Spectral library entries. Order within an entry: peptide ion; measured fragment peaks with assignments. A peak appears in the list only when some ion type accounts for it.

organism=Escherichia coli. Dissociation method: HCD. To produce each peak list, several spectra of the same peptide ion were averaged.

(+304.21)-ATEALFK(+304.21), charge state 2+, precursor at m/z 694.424
1012.61 : 18 (y6)
937.54 : 21 (b6)
790.46 : 52 (b5)
782.51 : 17 (y4)
711.47 : 13 (y3)
677.38 : 68 (b4)
649.38 : 11 (a4)
607.35 : 10 (b3 13C)
606.34 : 40 (b3)
598.39 : 29 (y2)
477.30 : 14 (b2)
459.29 : 12 (b2-H2O)
451.32 : 85 (y1)
376.25 : 100 (b1)
348.25 : 16 (a1)
305.21 : 53 (tag ion)
Posterior probability: 99%

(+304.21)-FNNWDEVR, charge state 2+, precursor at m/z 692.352
1110.51 : 10 (b6)
981.47 : 14 (b5)
932.42 : 22 (y7)
818.38 : 7 (y6)
683.84 : 6 (parent-NH3²⁺)
680.37 : 12 (b3)
566.32 : 10 (b2)
518.26 : 7 (y4)
452.28 : 23 (b1)
424.28 : 8 (a1)
403.23 : 43 (y3)
305.21 : 22 (tag ion)
274.19 : 66 (y2)
257.16 : 9 (y2-NH3)
175.12 : 100 (y1)
159.09 : 18 (imm W)
158.09 : 19 (y1-NH3)
102.06 : 12 (imm E)
Posterior probability: 99%

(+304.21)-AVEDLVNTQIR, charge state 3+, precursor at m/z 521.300
958.54 : 6 (y8)
843.51 : 6 (y7)
832.47 : 18 (b5)
730.42 : 35 (y6)
719.39 : 100 (b4)
713.40 : 9 (y6-NH3)
631.36 : 79 (y5)
614.33 : 19 (y5-NH3)
613.35 : 9 (y5-H2O)
604.36 : 16 (b3)
517.31 : 18 (y4)
475.32 : 41 (b2)
447.32 : 7 (a2)
416.26 : 9 (y3)
376.25 : 100 (b1)
348.25 : 6 (a1)
344.15 : 10 (int VED)
305.21 : 20 (tag ion)
288.20 : 14 (y2)
271.18 : 8 (y2-NH3)
245.08 : 11 (int ED)
230.12 : 6 (int TQ)
229.12 : 9 (int VE)
227.07 : 11 (int ED-H2O)
216.10 : 6 (int NT)
201.12 : 12 (int VE-CO)
175.12 : 38 (y1)
158.09 : 11 (y1-NH3)
102.06 : 23 (imm E)
101.07 : 17 (imm Q)
Posterior probability: 99%

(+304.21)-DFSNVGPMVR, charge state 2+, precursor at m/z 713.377
1006.52 : 71 (y9)
924.48 : 25 (b6)
867.45 : 12 (b5)
859.45 : 25 (y8)
772.42 : 10 (y7)
768.38 : 29 (b4)
658.38 : 13 (y6)
567.31 : 11 (b2)
559.31 : 27 (y5)
542.28 : 22 (y5-NH3)
502.28 : 15 (y4)
485.26 : 19 (y4-NH3)
420.24 : 93 (b1)
305.21 : 21 (tag ion)
286.12 : 10 (int GPM)
257.16 : 16 (y2-NH3)
175.12 : 100 (y1)
158.09 : 14 (y1-NH3)
104.05 : 12 (imm M)
Posterior probability: 99%

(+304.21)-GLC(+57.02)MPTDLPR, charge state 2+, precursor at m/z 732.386
1102.54 : 9 (y9)
1079.52 : 32 (b7)
989.46 : 17 (y8)
766.39 : 19 (b4)
698.39 : 23 (y6)
635.35 : 19 (b3)
475.32 : 21 (b2)
445.18 : 11 (int MPTD)
385.26 : 100 (y3)
362.23 : 37 (b1)
314.14 : 12 (int PTD)
305.21 : 18 (tag ion)
272.17 : 29 (y2)
255.15 : 30 (y2-NH3)
175.12 : 41 (y1)
104.05 : 12 (imm M)
Posterior probability: 99%